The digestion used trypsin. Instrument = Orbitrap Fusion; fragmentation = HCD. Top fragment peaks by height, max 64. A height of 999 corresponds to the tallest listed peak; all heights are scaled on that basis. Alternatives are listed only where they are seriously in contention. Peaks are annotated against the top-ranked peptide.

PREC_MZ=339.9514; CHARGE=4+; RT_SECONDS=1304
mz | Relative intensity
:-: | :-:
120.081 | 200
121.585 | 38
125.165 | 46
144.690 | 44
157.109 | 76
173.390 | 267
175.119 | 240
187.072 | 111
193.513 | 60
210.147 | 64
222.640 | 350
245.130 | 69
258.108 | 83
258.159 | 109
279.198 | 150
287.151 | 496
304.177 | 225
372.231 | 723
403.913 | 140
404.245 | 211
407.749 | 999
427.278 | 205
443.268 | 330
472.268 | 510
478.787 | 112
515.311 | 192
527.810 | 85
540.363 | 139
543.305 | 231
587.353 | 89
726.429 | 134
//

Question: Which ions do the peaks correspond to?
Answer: 175.12 (y1 +R), 279.20 (y4++ +IIR), 372.23 (y6++ +GE), 407.75 (y7++ +A), 443.27 (y8++ +A), 478.79 (y9++ +A), 403.91 (y11+++ +RP), 304.18 (b2 +FR), 472.27 (b4 +PA), 543.31 (b5 +A), 157.11 (y1-H2O), 427.28 (y3-NH3), 540.36 (y4-NH3), 726.43 (y6-NH3), 287.15 (b2-NH3), 515.31 (a5), 187.07 (internal GE), 258.11 (internal AGE), 120.08 (immonium F)

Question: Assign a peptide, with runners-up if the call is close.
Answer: FRPAAAGEIIRR
Assignment confidence: 0.99
Other candidates: none close

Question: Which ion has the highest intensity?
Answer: m/z 407.749, ion y7++, the last 7 residues (AGEIIRR), charge 2+.

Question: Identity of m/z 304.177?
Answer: The signal at m/z 304.177 corresponds to b2, namely the first 2 residues (FR), charge 1+.